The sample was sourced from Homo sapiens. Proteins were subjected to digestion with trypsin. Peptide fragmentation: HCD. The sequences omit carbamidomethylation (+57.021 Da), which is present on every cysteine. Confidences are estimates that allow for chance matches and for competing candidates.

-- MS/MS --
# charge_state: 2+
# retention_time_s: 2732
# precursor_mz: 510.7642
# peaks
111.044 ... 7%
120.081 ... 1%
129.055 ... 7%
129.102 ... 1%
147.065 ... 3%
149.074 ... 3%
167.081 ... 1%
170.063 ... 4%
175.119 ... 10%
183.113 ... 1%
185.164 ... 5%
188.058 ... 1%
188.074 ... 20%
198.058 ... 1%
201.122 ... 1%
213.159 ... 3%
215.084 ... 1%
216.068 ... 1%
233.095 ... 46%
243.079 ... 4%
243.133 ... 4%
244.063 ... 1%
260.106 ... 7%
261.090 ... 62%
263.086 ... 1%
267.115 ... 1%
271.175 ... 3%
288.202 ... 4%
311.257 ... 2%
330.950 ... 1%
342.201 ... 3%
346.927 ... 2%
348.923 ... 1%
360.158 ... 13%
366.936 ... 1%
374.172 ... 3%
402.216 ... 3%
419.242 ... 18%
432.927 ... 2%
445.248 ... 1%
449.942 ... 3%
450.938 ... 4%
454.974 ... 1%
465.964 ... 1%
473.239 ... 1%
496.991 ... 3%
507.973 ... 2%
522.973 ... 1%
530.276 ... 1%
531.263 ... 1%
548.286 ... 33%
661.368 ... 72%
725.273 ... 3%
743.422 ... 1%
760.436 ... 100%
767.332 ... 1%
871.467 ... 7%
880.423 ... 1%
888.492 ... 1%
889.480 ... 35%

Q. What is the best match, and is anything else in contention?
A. MQ[+0.9840]VLEMIR
P(correct): 99%
Other candidates: none

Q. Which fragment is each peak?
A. 175.119 y1+, 185.164 int VL-CO, 213.159 int VL, 233.095 a2+, 243.079 b2-H2O+, 243.133 int LE, 244.063 b2-NH3+, 261.090 b2+, 271.175 y2-NH3+, 288.202 y2+, 342.201 int Q[+0.9840]VL, 360.158 b3+, 374.172 int LEM, 402.216 y3-NH3+, 419.242 y3+, 445.248 a4+, 473.239 b4+, 530.276 y4-H2O+, 531.263 y4-NH3+, 548.286 y4+, 661.368 y5+, 760.436 y6+, 871.467 y7-H2O+, 889.480 y7+

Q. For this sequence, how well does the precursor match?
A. The calculated value is m/z 510.7645, and the resulting error is -0.5 ppm.

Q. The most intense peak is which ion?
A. The signal at m/z 760.436 is annotated y6+: the last 6 residues (VLEMIR), charge 1+.

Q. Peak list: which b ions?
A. b2, b3 and b4.